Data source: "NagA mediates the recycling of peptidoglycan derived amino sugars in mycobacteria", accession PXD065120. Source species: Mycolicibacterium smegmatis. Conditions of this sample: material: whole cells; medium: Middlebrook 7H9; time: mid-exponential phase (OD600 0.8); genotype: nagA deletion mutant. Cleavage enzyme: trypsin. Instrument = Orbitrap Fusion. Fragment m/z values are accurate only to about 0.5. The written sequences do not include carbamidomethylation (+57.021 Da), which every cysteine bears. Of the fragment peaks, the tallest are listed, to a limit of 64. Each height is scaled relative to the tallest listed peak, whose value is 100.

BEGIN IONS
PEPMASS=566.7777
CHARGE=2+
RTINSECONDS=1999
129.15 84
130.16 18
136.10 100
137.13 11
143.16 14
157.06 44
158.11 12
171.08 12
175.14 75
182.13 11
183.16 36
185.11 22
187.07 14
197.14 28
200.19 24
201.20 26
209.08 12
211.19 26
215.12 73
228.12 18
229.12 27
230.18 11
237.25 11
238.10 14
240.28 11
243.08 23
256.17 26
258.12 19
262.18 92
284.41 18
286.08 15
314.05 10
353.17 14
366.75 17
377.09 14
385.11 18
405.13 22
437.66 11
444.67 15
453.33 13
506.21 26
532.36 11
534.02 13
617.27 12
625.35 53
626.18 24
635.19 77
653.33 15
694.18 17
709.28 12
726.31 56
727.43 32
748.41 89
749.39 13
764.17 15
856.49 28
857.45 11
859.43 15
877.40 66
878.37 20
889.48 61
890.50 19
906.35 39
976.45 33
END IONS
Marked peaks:
175.14: y1
262.18: y2
377.09: y3
506.21: y4
635.19: y5
748.41: y6
877.40: y7
976.45: y8
157.06: b2
256.17: b3
385.11: b4
617.27: y5-H2O
859.43: y7-H2O
238.10: b3-H2O
129.15: a2
228.12: a3
749.39: y6 M+1
878.37: y7 M+1
Candidates:
#1 GVVEIEEDSR - 99%
Chemical formula: C46H77N13O20
Calculated monoisotopic mass: 1131.5408 Da
Error: +0.1 ppm
Intensity explained: 41%
Cleavages seen: 8 of 9
From protein: DNA gyrase subunit A (gyrA, P48354)
Location: 256-265